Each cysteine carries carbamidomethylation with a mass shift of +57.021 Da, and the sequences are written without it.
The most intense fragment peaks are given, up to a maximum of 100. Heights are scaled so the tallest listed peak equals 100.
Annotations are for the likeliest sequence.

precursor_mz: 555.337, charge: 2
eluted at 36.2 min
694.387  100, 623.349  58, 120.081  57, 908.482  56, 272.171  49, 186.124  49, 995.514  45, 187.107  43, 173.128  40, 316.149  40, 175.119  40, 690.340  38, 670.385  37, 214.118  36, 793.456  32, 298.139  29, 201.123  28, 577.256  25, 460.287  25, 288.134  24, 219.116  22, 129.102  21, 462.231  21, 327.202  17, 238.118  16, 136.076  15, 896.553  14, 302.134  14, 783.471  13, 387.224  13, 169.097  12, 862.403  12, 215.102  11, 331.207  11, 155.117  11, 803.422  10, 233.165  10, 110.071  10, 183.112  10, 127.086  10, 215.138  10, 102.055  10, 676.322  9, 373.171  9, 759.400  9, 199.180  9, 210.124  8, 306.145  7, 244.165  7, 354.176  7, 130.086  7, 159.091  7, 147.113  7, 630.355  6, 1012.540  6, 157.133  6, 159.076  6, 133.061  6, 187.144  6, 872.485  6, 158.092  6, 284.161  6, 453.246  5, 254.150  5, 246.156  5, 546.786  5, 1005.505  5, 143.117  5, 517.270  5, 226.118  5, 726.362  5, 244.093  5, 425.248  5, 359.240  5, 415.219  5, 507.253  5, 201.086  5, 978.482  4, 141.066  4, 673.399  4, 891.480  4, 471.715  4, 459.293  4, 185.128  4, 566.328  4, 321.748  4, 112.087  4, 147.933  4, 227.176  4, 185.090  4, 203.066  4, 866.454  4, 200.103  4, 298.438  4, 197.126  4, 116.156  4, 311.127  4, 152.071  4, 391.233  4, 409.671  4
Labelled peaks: 147.113 y1 +K, 670.385 y7, 783.471 y8 +L, 896.553 y9 +L, 214.118 b2 +NV, 327.202 b3 +L, 793.456 b8, 129.102 y1-H2O, 130.086 y1-NH3, 201.123 y2-NH3, 186.124 a2
Suggested sequence: NVLLPANAVAK [95%]
Mods: none | Share of listed intensity explained: 18% | Protein match: Lipoprotein LprN (lprN, I6Y3P1) | Position in protein: 94-104 | Species: Mycobacterium tuberculosis | Observed mass: 1108.659 Da

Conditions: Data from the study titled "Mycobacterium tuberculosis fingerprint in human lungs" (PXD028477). The study covers Homo sapiens and Mycobacterium tuberculosis H37Rv. Sample conditions: material: exhaled breath condensate; extract: total protein, trypsin digest. Proteolysis was carried out with trypsin. Instrument: Q Exactive HF-X.